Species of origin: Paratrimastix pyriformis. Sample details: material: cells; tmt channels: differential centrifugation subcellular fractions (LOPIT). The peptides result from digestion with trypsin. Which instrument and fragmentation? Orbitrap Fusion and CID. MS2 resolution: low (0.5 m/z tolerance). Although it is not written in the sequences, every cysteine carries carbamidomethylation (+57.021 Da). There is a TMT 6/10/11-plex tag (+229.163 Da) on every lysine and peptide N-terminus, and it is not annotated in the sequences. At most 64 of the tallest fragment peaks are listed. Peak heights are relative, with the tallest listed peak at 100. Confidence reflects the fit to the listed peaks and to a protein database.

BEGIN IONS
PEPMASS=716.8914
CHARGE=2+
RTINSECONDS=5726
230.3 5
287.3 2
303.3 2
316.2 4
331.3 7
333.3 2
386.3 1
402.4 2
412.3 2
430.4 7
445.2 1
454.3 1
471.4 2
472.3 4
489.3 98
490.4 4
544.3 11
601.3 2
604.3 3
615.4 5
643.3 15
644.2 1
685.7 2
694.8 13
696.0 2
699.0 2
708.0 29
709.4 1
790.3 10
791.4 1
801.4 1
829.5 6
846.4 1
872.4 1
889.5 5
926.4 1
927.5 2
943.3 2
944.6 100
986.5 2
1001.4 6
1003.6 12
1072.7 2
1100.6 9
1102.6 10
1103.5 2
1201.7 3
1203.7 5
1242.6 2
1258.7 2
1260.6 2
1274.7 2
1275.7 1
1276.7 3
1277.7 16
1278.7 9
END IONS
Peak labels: 333.3 -> y3+, 489.3 -> y5+, 604.3 -> y6+, 790.3 -> y7+, 889.5 -> y8+, 1003.6 -> y9+, 1102.6 -> y10+, 331.3 -> b1+, 430.4 -> b2+, 544.3 -> b3+, 643.3 -> b4+, 829.5 -> b5+, 944.6 -> b6+, 1001.4 -> b7+, 1100.6 -> b8+, 1201.7 -> b9+, 1258.7 -> b10+, 316.2 -> y3-NH3+, 472.3 -> y5-NH3+, 927.5 -> b6-NH3+, 615.4 -> a4+, 708.0 -> parent-H2O++, 490.4 -> y5+ M+1, 644.2 -> b4+ M+1, 791.4 -> y7+ M+1, 1103.5 -> y10+ M+1
Peptide: TVNVWDGVTGR (confidence 0.99)
Monoisotopic mass: 1431.7673 Da
Precursor mass error: +0.6 ppm
Explained intensity: 80%
Backbone bonds with an ion: 10 of 10
Protein match: Pre-mRNA-splicing factor cwf17 (PAPYR_1948, A0ABQ8UST0)
Species: Paratrimastix pyriformis
Stretches of unproven order: none